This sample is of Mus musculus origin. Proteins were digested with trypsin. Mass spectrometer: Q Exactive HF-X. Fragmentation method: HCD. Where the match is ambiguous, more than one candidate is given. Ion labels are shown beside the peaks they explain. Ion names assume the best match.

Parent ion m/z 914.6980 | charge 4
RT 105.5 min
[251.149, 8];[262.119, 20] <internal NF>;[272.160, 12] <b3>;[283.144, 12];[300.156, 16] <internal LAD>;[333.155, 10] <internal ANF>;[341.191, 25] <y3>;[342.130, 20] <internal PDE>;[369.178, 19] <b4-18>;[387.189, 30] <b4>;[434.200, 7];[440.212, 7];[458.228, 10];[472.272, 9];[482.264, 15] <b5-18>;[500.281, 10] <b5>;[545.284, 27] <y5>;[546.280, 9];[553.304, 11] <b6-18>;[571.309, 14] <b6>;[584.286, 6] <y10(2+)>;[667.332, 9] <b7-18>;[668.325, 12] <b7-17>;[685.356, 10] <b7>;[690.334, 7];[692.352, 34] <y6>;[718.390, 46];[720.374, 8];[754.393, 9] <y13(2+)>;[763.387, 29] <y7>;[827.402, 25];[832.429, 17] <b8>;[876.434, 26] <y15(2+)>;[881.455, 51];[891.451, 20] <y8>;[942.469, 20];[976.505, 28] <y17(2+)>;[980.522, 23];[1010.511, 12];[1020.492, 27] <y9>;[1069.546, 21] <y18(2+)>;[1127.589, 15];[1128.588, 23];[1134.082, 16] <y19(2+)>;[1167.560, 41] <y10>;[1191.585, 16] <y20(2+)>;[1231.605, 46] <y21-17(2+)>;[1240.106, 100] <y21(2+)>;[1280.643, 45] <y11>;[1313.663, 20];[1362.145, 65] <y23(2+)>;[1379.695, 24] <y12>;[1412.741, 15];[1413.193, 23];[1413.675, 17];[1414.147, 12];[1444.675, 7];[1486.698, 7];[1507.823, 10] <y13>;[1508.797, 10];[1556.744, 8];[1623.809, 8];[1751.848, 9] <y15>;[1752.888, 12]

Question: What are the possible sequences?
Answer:
1. SLADLANFTPFPDEWTVEDKVLFEQAFGFHGK (99%)
Likely co-fragmented peptide: YFAGNLASGGAAGATSLCFVYPLDFAR (3+), giving 718.390 y6; 881.455 y7; 980.522 y8; 1127.589 y9